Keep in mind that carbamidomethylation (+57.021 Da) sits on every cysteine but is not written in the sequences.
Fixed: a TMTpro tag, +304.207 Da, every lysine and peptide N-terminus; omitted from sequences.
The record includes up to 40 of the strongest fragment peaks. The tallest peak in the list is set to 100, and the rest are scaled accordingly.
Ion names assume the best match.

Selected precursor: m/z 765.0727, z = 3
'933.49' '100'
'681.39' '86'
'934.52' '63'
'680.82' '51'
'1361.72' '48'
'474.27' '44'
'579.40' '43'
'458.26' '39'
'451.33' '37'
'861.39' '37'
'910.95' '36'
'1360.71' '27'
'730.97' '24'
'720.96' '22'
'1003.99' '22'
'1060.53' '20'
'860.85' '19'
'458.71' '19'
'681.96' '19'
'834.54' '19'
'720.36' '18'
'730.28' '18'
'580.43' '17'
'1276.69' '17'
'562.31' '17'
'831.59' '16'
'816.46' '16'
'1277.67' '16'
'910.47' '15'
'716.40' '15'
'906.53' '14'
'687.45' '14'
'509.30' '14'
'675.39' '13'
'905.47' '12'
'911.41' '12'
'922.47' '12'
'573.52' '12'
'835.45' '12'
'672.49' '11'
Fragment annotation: 474.27 (y3 +WLR) | 720.36 (y5 +FV) | 905.47 (y7 +AN) | 1360.71 (y11) | 680.82 (y11++) | 933.49 (b6) | 861.39 (b13++) | 910.95 (b14++ +V) | 1003.99 (b15++ +W) | 1060.53 (b16++ +L) | 716.40 (b4-NH3) | 730.28 (b11++ or y12++) | 816.46 (b5-H2O or y6-H2O) | 834.54 (y6 or b5) | 934.52 (b6 M+1)
Proposed peptides:
1. GQGWTVPETQANFVWLR - 90%
Calculated monoisotopic mass: 2292.1976 Da | Precursor error: -0.6 ppm | Explained intensity: 47% | Backbone bonds with an ion: 7 of 16 | From protein: Aromatic amino acid aminotransferase (pat, A0A291QBL9) | Protein's organism: Streptomyces formicae | Order not fixed by the main ion series: G1-V6, P7-Q10, A11-N12

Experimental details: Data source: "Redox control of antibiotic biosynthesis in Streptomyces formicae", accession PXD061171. Sample organism: Streptomyces formicae. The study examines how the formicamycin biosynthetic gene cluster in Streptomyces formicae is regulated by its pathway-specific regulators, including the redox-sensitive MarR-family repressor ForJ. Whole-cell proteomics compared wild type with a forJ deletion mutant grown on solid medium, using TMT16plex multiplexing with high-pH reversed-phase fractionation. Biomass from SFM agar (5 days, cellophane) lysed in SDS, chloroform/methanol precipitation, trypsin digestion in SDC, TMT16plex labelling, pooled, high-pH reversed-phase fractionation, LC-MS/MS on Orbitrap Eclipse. Proteins were subjected to digestion with trypsin. Setup: Orbitrap Eclipse, CID. The fragment scans are low resolution (about ±0.5 m/z).